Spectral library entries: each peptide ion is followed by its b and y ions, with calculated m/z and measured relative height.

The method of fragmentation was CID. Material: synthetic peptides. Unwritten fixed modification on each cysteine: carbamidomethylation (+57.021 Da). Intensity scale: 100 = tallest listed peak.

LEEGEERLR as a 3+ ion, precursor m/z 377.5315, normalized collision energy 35
> 144.605|1% y2^2
> 175.119|1% y1
> 222.656|2% y3^2
> 243.134|36% b2
> 287.177|27% y4^2
> 351.698|1% y5^2
> 372.177|1% b3
> 380.209|2% y6^2
> 429.198|1% b4
> 478.738|1% b8^2
> 509.252|100% y8^2
> 558.241|2% b5
> 573.347|1% y4
> 687.283|1% b6
> 702.389|1% y5
> 759.411|1% y6
> 843.384|1% b7

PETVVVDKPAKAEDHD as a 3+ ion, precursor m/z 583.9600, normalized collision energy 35
> 227.103|22% b2
> 258.090|1% y4^2
> 271.104|11% y2
> 328.150|14% b3
> 357.656|1% y6^2
> 386.131|8% y3
> 393.175|1% y7^2
> 427.219|10% b4
> 441.701|19% y8^2
> 483.269|4% b9^2
> 505.749|86% y9^2
> 515.173|6% y4
> 518.787|3% b10^2
> 526.287|22% b5
> 563.262|19% y10^2
> 586.210|2% y5
> 612.796|17% y11^2
> 618.353|2% b12^2
> 625.356|8% b6
> 662.331|41% y12^2
> 682.875|10% b13^2
> 711.865|36% y13^2
> 714.305|6% y6
> 740.383|41% b7
> 740.388|41% b14^2
> 762.389|100% y14^2
> 785.342|4% y7
> 808.918|7% b15^2
> 826.910|18% y15^2
> 868.477|3% b8
> 882.395|31% y8
> 965.530|1% b9
> 1010.490|4% y9
> 1036.567|1% b10
> 1125.517|3% y10
> 1224.585|2% y11
> 1235.699|1% b12
> 1323.654|1% y12
> 1364.742|1% b13

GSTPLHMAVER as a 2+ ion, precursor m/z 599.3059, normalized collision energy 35
> 175.119|1% y1
> 246.108|1% b3
> 297.156|1% b6^2
> 303.157|1% y5^2
> 304.162|2% y2
> 343.161|1% b4
> 362.676|1% b7^2
> 371.687|21% y6^2
> 398.195|1% b8^2
> 403.230|4% y3
> 428.229|4% y7^2
> 447.729|1% b9^2
> 456.245|1% b5
> 474.267|14% y4
> 476.755|100% y8^2
> 512.250|1% b10^2
> 527.279|22% y9^2
> 570.795|1% y10^2
> 593.304|1% b6
> 605.308|21% y5
> 724.345|5% b7
> 742.366|33% y6
> 795.382|2% b8
> 855.451|6% y7
> 894.450|2% b9
> 952.503|30% y8
> 1023.493|5% b10
> 1053.551|1% y9

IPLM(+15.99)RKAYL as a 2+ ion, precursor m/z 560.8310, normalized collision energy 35
> 211.144|4% b2
> 295.165|7% y2
> 314.186|1% b5^2
> 324.228|1% b3
> 366.202|1% y3
> 378.233|3% b6^2
> 399.221|2% y6^2
> 413.752|9% b7^2
> 455.763|5% y7^2
> 471.264|2% b4
> 495.284|100% b8^2
> 504.289|75% y8^2
> 627.365|1% b5
> 650.398|4% y5
> 755.460|4% b6
> 797.434|3% y6
> 826.497|5% b7
> 910.518|5% y7
> 989.560|1% b8
> 1007.571|3% y8

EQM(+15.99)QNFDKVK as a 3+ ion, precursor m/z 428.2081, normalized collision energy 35
> 147.113|2% y1
> 187.642|2% y3^2
> 245.155|2% y4^2
> 246.181|3% y2
> 258.108|1% b2
> 318.689|10% y5^2
> 374.276|2% y3
> 375.711|44% y6^2
> 405.144|3% b3
> 439.740|70% y7^2
> 489.303|4% y4
> 513.258|100% y8^2
> 519.221|1% b8^2
> 533.202|1% b4
> 568.756|3% b9^2
> 577.287|2% y9^2
> 636.372|1% y5
> 647.245|1% b5
> 750.414|1% y6
> 794.314|1% b6
> 909.341|1% b7
> 1037.436|1% b8

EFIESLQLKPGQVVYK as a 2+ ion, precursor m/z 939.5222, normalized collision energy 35
> 277.118|1% b2
> 310.176|6% y2
> 390.202|4% b3
> 409.245|5% y3
> 508.313|4% y4
> 516.316|1% y9^2
> 519.245|2% b4
> 580.345|1% y10^2
> 593.329|1% b10^2
> 606.277|3% b5
> 636.372|2% y5
> 636.887|2% y11^2
> 680.403|12% y12^2
> 685.869|2% b12^2
> 693.393|4% y6
> 719.361|6% b6
> 735.404|5% b13^2
> 744.925|11% y13^2
> 784.938|1% b14^2
> 790.446|100% y7
> 801.467|12% y14^2
> 847.420|11% b7
> 866.469|1% b15^2
> 875.001|10% y15^2
> 918.541|46% y8
> 960.504|18% b8
> 1031.625|27% y9
> 1088.599|4% b9
> 1159.683|16% y10
> 1185.651|1% b10
> 1242.673|1% b11
> 1272.767|8% y11
> 1359.799|12% y12
> 1370.731|2% b12
> 1469.800|5% b13
> 1488.842|5% y13
> 1568.868|11% b14
> 1601.926|1% y14
> 1731.932|3% b15
> 1748.995|1% y15

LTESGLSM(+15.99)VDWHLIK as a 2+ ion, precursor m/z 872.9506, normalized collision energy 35
> 260.197|6% y2
> 344.182|3% b3
> 373.281|17% y3
> 431.214|4% b4
> 455.761|2% y7^2
> 488.235|6% b5
> 510.340|33% y4
> 529.279|3% y8^2
> 572.795|4% y9^2
> 601.319|14% b6
> 629.337|7% y10^2
> 657.847|9% y11^2
> 686.814|13% b12^2
> 688.351|9% b7
> 696.419|79% y5
> 701.363|54% y12^2
> 743.356|20% b13^2
> 765.885|54% y13^2
> 799.898|18% b14^2
> 811.446|64% y6
> 835.387|11% b8
> 910.515|36% y7
> 934.455|11% b9
> 1049.482|35% b10
> 1057.550|37% y8
> 1144.582|100% y9
> 1235.561|11% b11
> 1257.666|19% y10
> 1314.688|20% y11
> 1372.620|21% b12
> 1401.719|14% y12
> 1485.704|22% b13
> 1530.762|4% y13
> 1598.788|27% b14
> 1631.810|1% y14

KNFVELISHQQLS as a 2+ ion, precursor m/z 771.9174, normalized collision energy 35
> 219.134|1% y2
> 243.145|2% b2
> 347.193|1% y3
> 350.175|1% y6^2
> 366.208|1% b6^2
> 390.214|2% b3
> 406.717|1% y7^2
> 422.750|1% b7^2
> 463.259|1% y8^2
> 466.266|1% b8^2
> 475.251|3% y4
> 489.282|5% b4
> 534.795|2% b9^2
> 577.314|3% y10^2
> 598.825|6% b10^2
> 612.310|7% y5
> 618.325|10% b5
> 662.854|52% b11^2
> 699.342|37% y6
> 707.870|7% y12^2
> 719.396|100% b12^2
> 731.409|12% b6
> 812.426|9% y7
> 844.493|31% b7
> 925.510|9% y8
> 931.525|6% b8
> 1054.553|10% y9
> 1068.584|10% b9
> 1153.621|2% y10
> 1196.642|11% b10
> 1300.690|4% y11
> 1324.701|2% b11
> 1414.733|4% y12

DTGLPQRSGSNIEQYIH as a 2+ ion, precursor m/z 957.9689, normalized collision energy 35
> 269.161|2% y2
> 274.103|1% b3
> 387.187|5% b4
> 428.220|1% b8^2
> 432.224|7% y3
> 484.240|1% b5
> 500.246|1% b10^2
> 502.246|1% y8^2
> 557.268|1% b11^2
> 560.283|6% y4
> 574.273|1% y10^2
> 612.299|2% b6
> 613.810|4% b12^2
> 652.323|1% y11^2
> 678.331|6% b13^2
> 689.325|11% y5
> 716.352|3% y12^2
> 742.360|15% b14^2
> 764.879|49% y13^2
> 768.400|9% b7
> 802.409|7% y6
> 821.421|5% y14^2
> 823.892|50% b15^2
> 849.932|21% y15^2
> 855.432|6% b8
> 880.434|15% b16^2
> 900.455|100% y16^2
> 912.453|8% b9
> 916.452|6% y7
> 999.485|4% b10
> 1003.484|3% y8
> 1060.506|5% y9
> 1113.528|10% b11
> 1147.538|6% y10
> 1226.612|26% b12
> 1303.639|4% y11
> 1355.655|34% b13
> 1431.698|1% y12
> 1483.714|21% b14
> 1528.750|13% y13
> 1646.777|26% b15
> 1698.856|1% y15
> 1759.861|84% b16
> 1799.903|1% y16